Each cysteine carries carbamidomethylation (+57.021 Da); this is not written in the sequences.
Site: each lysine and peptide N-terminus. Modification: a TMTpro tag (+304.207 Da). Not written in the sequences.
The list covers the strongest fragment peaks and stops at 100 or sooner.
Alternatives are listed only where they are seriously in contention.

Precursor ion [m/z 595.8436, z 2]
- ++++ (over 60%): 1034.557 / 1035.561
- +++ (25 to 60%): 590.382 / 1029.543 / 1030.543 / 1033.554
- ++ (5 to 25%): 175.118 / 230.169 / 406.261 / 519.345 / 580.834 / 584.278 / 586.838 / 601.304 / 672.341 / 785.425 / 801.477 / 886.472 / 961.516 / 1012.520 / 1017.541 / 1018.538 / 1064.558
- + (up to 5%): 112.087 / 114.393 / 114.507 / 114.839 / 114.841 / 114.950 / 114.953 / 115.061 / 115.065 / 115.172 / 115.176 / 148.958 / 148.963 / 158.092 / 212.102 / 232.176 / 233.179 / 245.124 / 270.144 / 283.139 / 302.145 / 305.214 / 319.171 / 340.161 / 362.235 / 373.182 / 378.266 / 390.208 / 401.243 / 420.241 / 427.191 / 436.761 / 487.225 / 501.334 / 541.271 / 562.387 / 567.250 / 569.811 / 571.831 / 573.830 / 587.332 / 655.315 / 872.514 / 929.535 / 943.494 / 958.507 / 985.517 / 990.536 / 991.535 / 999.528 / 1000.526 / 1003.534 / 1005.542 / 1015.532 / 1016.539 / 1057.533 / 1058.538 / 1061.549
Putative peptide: TIAPNAGSR 0.99
Chemical formula: C44[13C]7H88N14[15N]2O16
Monoisotopic mass: 1189.6740 Da
Error: -1.1 ppm
Intensity explained: 27%
Cleavages seen: 7 of 8
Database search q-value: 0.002
Species: Homo sapiens
Neutral mass: 1189.673 Da
Cleavage: one end was not made by the enzyme
Order not fixed by the main ion series: P4-N5
Interpreted peaks:
175.12	y1
319.17	y3
390.21	y4
601.30	y6
672.34	y7
785.43	y8
406.26	b1
519.35	b2
590.38	b3
801.48	b5
872.51	b6
929.54	b7
158.09	y1-NH3
245.12	y2-NH3
302.15	y3-NH3
373.18	y4-NH3
487.23	y5-NH3
584.28	y6-NH3
655.32	y7-NH3
501.33	b2-H2O
378.27	a1
562.39	a3
586.84	parent-H2O++
587.33	parent-NH3++
283.14	internal-APN
340.16	internal-PNAG
427.19	internal-PNAGS
112.09	imm(R-NH3)
305.21	cleaved tag

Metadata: Sample: Homo sapiens. Conditions of this sample: strain: GSC456; material: glioblastoma stem cells; health: glioblastoma; fraction: 04. Proteolysis was carried out with trypsin. Mass spectrometer Orbitrap Fusion Lumos, fragmentation HCD.